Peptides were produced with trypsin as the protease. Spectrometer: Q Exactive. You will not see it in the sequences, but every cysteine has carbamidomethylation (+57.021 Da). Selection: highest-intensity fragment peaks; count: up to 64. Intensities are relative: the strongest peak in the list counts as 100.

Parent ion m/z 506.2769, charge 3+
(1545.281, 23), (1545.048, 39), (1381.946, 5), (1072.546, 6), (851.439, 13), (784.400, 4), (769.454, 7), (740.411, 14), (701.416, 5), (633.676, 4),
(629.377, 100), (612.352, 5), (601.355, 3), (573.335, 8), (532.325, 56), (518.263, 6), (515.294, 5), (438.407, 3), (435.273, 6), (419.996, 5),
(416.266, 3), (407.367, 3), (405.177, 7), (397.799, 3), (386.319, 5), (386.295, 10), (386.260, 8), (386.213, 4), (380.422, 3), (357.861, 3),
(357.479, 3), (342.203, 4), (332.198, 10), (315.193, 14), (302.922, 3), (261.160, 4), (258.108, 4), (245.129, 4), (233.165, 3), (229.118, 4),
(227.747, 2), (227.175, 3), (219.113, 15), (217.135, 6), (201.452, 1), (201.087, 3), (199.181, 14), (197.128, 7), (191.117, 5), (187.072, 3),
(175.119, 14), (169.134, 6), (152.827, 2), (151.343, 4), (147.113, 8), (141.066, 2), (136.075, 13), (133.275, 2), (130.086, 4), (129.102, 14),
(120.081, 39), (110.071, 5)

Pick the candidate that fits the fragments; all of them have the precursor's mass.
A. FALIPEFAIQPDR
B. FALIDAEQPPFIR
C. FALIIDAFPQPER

The answer is B.

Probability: 0.99
What each peak is: 629.38 = y5 | 532.33 = y4 | 120.08 = imm F | 219.11 = b2 | 175.12 = y1 | 199.18 = int(LI-CO) | 315.19 = y5 2+ | 740.41 = y6-NH3 | 332.20 = b3 | 217.14 = int(PF-CO) | 1072.55 = y9 | 435.27 = y3 | 612.35 = y5-NH3 | 191.12 = a2 | 515.29 = y4-NH3 | 245.13 = int(PF) | 261.16 = int(FI) | 342.20 = int(LID) | 229.12 = int(ID) | 258.11 = int(EQ) | 227.18 = int(LI) | 201.09 = int(AE) | 187.07 = int(DA) | 233.17 = int(FI-CO)